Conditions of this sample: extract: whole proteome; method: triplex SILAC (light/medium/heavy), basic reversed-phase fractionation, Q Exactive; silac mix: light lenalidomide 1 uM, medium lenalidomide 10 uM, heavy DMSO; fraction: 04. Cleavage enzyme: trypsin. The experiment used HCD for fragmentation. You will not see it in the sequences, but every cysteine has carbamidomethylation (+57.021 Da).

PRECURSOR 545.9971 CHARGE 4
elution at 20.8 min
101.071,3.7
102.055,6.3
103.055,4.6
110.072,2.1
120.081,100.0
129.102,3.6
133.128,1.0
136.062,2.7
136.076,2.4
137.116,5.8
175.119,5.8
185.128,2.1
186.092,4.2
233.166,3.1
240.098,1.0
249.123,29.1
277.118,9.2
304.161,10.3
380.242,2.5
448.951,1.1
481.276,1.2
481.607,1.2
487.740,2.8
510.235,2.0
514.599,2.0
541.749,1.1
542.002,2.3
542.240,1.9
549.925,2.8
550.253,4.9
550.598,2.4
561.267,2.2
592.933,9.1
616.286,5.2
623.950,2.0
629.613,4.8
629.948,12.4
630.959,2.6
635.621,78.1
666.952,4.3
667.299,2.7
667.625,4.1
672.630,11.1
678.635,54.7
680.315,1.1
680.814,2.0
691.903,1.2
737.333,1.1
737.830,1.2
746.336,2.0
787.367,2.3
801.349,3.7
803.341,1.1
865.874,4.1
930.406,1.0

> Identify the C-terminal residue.
R (arginine).

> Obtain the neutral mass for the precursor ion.
Subtract 1.00728 from the m/z and multiply the result by 4: 2179.959 Da.

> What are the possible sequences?
FEQERMEQERQEQEER (confident)

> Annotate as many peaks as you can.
[(120.08, "imm. F"), (635.62, "y14 3+"), (678.64, "y15 3+"), (249.12, "a2"), (304.16, "y2"), (277.12, "b2"), (592.93, "y13 3+"), (102.06, "imm. E"), (175.12, "y1"), (616.29, "y9 2+"), (865.87, "b13-H2O 2+"), (101.07, "imm. Q"), (549.93, "y12 3+"), (487.74, "y7 2+"), (561.27, "y4"), (746.34, "b11 2+"), (680.81, "y10 2+"), (737.83, "b11-H2O 2+ iso1"), (737.33, "b11-H2O 2+"), (930.41, "b14-H2O 2+")]

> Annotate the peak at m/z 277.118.
Peak at m/z 277.118, assigned b2: the first 2 residues (FE), charge 1+.

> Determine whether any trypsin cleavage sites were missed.
2 in total, after R5 and R10.

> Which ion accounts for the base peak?
The identity of the m/z 120.081 peak is imm. F: the immonium ion of phenylalanine.